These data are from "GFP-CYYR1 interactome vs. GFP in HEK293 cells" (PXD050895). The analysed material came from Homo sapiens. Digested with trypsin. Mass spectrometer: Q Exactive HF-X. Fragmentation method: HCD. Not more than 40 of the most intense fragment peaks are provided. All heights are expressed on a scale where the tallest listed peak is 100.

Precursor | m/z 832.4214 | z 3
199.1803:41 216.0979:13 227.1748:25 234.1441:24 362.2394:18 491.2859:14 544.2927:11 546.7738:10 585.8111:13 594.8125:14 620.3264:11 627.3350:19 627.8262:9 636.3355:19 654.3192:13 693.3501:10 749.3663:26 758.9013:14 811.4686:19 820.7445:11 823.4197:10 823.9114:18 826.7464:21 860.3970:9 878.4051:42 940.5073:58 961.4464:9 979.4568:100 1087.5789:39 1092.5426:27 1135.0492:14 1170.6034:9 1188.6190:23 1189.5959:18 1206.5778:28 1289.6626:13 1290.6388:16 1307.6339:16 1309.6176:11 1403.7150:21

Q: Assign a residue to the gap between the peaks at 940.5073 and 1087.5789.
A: Peak-to-peak difference 147.0716; matches phenylalanine (F), residue mass 147.0684.

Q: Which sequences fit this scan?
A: LLEDRIAEFTTNLTEEEEKSK - 99%

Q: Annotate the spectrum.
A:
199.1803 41 a2
216.0979 13 int(TN)
227.1748 25 b2
234.1441 24 y2
362.2394 18 y3
491.2859 14 y4
544.2927 11 b9^2
546.7738 10 y9^2
585.8111 13 b10-H2O^2
594.8125 14 b10^2
620.3264 11 y5
627.3350 19 ?
627.8262 9 ?
636.3355 19 b11-H2O^2
654.3192 13 y11^2
693.3501 10 b12-H2O^2
749.3663 26 y6
758.9013 14 b13^2
811.4686 19 b7
820.7445 11 ?
823.4197 10 ?
823.9114 18 ?
826.7464 21 precursor-NH3^3
860.3970 9 y7-H2O
878.4051 42 y7
940.5073 58 b8
961.4464 9 y8-H2O
979.4568 100 y8
1087.5789 39 b9
1092.5426 27 y9
1135.0492 14 y19^2
1170.6034 9 b10-H2O
1188.6190 23 b10
1189.5959 18 ?
1206.5778 28 y10
1289.6626 13 b11
1290.6388 16 ?
1307.6339 16 y11
1309.6176 11 ?
1403.7150 21 b12

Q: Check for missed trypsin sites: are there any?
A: The number of missed sites is 2: after R5 and K19.

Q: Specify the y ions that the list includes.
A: y2, y3, y4, y5, y6, y7, y8, y9, y10, y11 and y19.

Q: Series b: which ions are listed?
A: b2, b7, b8, b9, b10, b11, b12 and b13.